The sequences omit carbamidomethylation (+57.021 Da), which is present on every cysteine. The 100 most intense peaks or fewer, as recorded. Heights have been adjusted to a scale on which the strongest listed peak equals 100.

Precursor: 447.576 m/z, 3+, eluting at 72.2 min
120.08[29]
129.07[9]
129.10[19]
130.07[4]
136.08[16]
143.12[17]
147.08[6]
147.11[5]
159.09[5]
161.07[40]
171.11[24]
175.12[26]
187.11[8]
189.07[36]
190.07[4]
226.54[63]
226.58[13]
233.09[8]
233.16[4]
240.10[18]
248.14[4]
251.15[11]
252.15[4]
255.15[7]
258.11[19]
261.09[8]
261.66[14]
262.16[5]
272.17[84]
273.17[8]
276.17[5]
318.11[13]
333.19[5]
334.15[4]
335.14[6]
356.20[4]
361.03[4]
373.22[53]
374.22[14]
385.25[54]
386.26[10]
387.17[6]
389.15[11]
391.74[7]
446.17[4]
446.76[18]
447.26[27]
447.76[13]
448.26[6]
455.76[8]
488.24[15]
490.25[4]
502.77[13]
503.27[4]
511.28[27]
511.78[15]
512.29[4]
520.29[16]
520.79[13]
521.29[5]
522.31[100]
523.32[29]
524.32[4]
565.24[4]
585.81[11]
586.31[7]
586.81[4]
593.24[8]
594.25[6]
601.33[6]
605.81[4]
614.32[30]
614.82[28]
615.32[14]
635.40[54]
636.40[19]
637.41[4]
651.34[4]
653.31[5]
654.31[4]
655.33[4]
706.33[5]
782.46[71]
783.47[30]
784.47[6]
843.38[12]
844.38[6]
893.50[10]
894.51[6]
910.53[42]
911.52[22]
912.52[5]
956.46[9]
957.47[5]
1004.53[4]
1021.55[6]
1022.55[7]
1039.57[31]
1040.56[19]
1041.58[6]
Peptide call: IGMEQFIHLPR, almost certain, 99%
Modified residues: none; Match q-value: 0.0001; Protein: Uncharacterized protein (Ferpe_0597, H9UB34)
Peak labels: imm. F at 120.08, a2 at 143.12, int. GM-CO at 161.07, b2 at 171.11, y1 at 175.12, int. GM at 189.07, int. GM isotope at 190.07, int. ME-CO at 233.09, int. EQ-H2O at 240.10, int. IH at 251.15, int. IH isotope at 252.15, y2-NH3 at 255.15, int. EQ at 258.11, int. ME at 261.09, y4++ at 261.66, y4++ isotope at 262.16, y2 at 272.17, y2 isotope at 273.17, int. GME at 318.11, y3 at 385.25, y3 isotope at 386.26, int. MEQ at 389.15, y6++ at 391.74, int. GMEQ at 446.17, y7++ at 455.76, y8-H2O++ at 511.28, y8-H2O++ isotope at 511.78, y8++ at 520.29, y8++ isotope at 520.79, y8++ 2nd isotope at 521.29, y4 at 522.31, y4 isotope at 523.32, y4 2nd isotope at 524.32, y9++ at 585.81, y9++ isotope at 586.31, y9++ 2nd isotope at 586.81, y10-NH3++ at 605.81, y10++ at 614.32, y10++ isotope at 614.82, y10++ 2nd isotope at 615.32, y5 at 635.40, y5 isotope at 636.40, y5 2nd isotope at 637.41, b6 at 706.33, y6 at 782.46, y6 isotope at 783.47, y6 2nd isotope at 784.47, y7-NH3 at 893.50, y7-NH3 isotope at 894.51, y7 at 910.53, b8 at 956.46, b8 isotope at 957.47, y8-H2O at 1021.55, y8-H2O isotope at 1022.55, y8 at 1039.57, y8 isotope at 1040.56, y8 2nd isotope at 1041.58

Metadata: Species of origin: Fervidobacterium pennivorans DSM 9078. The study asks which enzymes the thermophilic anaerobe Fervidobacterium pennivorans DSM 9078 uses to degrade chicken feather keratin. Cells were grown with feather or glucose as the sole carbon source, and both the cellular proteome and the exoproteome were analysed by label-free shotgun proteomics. Sample details: strain: DSM 9078; genome: CP003260. Digestion enzyme: trypsin. The data come from Orbitrap Exploris 480.